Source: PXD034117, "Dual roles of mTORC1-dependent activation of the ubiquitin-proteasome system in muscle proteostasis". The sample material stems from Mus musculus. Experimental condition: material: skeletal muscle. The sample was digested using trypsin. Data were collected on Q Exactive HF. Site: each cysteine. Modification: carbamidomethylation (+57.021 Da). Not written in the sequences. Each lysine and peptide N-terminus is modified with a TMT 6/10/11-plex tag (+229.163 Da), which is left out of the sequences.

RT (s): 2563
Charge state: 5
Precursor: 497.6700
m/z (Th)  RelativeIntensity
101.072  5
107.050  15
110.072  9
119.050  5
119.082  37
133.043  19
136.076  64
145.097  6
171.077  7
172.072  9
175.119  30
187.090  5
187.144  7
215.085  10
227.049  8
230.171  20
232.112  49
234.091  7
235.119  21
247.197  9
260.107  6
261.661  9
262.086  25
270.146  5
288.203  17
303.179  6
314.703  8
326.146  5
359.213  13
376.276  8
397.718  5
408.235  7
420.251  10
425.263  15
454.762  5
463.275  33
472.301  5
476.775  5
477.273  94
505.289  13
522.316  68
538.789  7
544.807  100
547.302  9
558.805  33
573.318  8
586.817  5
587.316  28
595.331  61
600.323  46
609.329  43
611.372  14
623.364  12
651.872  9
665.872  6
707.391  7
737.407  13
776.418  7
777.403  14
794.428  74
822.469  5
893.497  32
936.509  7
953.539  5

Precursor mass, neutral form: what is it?
2483.314 Da. Working: subtract the proton mass 1.00728 from the m/z, then multiply by 5.

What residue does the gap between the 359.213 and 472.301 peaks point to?
For a gap of 113.088, the match is leucine or isoleucine (L/I), with residue mass 113.084.

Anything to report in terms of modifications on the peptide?
No reportable modification.

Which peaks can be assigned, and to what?
110.072 -> imm. H, 133.043 -> imm. C(cam), 136.076 -> imm. Y, 172.072 -> internal GN, 175.119 -> y1, 230.171 -> cleaved tag, 232.112 -> internal CV-CO, 234.091 -> internal TC-CO, 235.119 -> internal PH, 260.107 -> internal CV, 261.661 -> y4(2+), 262.086 -> internal TC, 288.203 -> y2, 303.179 -> y5-H2O(2+), 314.703 -> b3(2+), 326.146 -> internal PGGN, 359.213 -> b1, 397.718 -> y7(2+), 408.235 -> y3-NH3, 420.251 -> b6(2+), 425.263 -> y3, 472.301 -> b2, 477.273 -> b7(2+), 505.289 -> y4-NH3, 522.316 -> y4, 558.805 -> b8(2+), 600.323 -> b9-H2O(2+), 609.329 -> b9(2+), 611.372 -> b3-NH3, 623.364 -> y5, 665.872 -> b10(2+), 707.391 -> b11-H2O(2+), 737.407 -> y6, 776.418 -> y7-H2O, 777.403 -> y7-NH3, 794.428 -> y7, 822.469 -> b6-NH3, 893.497 -> y8, 936.509 -> b7-NH3, 953.539 -> b7

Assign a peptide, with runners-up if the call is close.
EIRPGGNYTITCVGNTPHLR (prob. 99%)

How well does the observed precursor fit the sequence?
Expected m/z 497.6654; deviation +9.2 ppm.

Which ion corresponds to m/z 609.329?
You are looking at b9(2+) at m/z 609.329, which corresponds to the first 9 residues (EIRPGGNYT), charge 2+.